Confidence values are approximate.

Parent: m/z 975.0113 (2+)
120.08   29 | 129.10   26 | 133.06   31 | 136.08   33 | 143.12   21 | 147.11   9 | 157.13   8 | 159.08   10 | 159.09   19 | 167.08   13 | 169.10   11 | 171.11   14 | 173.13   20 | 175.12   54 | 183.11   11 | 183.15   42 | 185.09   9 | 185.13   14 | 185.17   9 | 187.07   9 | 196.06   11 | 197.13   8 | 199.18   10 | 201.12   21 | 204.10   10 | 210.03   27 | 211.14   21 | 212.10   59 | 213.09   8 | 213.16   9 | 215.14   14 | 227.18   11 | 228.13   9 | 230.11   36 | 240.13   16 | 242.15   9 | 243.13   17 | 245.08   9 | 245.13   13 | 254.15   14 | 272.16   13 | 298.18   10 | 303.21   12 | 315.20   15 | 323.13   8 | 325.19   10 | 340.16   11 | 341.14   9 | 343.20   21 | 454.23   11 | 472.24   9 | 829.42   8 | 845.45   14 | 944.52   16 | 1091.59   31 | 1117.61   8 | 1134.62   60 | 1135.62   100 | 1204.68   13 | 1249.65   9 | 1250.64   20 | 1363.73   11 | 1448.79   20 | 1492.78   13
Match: VTADNPFLFVQAAEASIR
Certainty: 0.90
Runners-up: none
Modified residues: none; Chemical formula: C88H137N23O27; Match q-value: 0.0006; Protein: Cytidylyltransferase domain protein (TDE_1917, Q73LE8); Species: Treponema denticola; Neutral mass: 1948.008 Da; Stretches of unproven order: V1-T2, D4-N5, P6-F7, Q11-I17
Peak assignments: 175.12 y1; 845.45 y8; 944.52 y9; 1091.59 y10; 1204.68 y11; 1448.79 y13; 201.12 b2; 272.16 b3; 183.11 b2-H2O; 254.15 b3-H2O; 173.13 a2; 120.08 imm. F

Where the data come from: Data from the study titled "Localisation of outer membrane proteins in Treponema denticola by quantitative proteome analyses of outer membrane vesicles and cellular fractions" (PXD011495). Sample from Treponema denticola ATCC 35405. Proteolytic enzyme: trypsin. Mass spectrometer: Q Exactive. Fragmentation method: HCD.